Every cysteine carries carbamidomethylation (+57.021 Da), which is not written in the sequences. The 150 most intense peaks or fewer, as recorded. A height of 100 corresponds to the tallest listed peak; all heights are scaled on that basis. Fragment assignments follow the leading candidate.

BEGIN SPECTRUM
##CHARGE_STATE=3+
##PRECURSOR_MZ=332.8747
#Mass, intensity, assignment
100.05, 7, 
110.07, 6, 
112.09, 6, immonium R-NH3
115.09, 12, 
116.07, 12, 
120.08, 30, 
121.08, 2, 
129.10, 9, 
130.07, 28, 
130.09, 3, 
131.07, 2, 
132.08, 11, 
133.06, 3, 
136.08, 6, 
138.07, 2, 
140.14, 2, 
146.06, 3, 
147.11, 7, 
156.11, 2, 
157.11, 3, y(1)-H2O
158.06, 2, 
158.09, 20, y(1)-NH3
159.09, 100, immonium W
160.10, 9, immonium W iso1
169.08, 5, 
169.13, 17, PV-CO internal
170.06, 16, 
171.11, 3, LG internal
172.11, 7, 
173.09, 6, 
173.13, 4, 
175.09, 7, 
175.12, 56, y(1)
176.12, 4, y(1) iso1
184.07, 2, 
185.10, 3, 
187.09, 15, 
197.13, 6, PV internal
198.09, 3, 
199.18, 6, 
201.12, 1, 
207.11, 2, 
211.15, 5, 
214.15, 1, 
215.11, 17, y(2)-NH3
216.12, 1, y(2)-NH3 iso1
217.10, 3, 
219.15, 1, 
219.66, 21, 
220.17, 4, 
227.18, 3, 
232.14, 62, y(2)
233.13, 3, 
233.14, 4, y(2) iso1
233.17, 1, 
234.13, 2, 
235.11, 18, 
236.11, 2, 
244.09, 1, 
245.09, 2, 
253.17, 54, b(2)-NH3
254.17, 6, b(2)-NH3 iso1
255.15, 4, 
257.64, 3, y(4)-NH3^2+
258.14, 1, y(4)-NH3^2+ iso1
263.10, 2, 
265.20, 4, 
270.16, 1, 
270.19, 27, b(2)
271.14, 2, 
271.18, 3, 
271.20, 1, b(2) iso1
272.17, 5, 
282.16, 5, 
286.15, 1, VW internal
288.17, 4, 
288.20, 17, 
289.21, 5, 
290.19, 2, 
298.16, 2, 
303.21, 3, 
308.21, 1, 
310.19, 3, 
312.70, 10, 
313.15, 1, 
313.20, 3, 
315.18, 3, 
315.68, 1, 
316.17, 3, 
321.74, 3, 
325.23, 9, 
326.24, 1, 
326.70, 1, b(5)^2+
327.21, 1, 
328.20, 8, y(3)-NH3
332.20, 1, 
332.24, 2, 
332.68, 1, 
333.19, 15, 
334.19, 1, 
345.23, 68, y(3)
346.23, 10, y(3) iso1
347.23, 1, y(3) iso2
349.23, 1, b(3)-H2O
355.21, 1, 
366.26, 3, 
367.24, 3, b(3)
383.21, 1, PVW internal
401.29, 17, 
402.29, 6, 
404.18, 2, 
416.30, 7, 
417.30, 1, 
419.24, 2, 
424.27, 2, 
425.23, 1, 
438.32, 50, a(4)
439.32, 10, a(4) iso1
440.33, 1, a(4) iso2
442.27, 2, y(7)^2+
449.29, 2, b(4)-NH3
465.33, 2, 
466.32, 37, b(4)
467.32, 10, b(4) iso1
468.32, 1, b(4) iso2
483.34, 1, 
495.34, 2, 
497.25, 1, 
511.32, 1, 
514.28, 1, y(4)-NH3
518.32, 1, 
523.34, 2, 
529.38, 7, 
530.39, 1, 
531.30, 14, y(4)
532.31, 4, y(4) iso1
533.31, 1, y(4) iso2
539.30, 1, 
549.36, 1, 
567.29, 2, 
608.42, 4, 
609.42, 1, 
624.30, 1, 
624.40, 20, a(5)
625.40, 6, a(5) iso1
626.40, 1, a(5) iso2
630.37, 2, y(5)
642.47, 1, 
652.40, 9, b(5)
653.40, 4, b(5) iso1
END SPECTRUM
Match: LRPVWLGR
Est. probability: 99%
Alternatives: n/a
Modifications: none | Formula: C47H77N15O9 | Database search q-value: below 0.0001 | Observed mass: 995.602 Da | Order taken from the database: none

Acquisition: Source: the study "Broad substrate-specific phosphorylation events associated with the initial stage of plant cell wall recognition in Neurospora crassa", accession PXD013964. This one is from Neurospora crassa. Experimental condition: strain: FGSC 2489; genotype: wild type; medium: Vogel's salts, pre-grown on 2% sucrose; treatment: D-xylose; dose: 2 mM; time: 2 minute. Protein digestion was performed with trypsin. Tandem mass spectra were obtained on Q Exactive.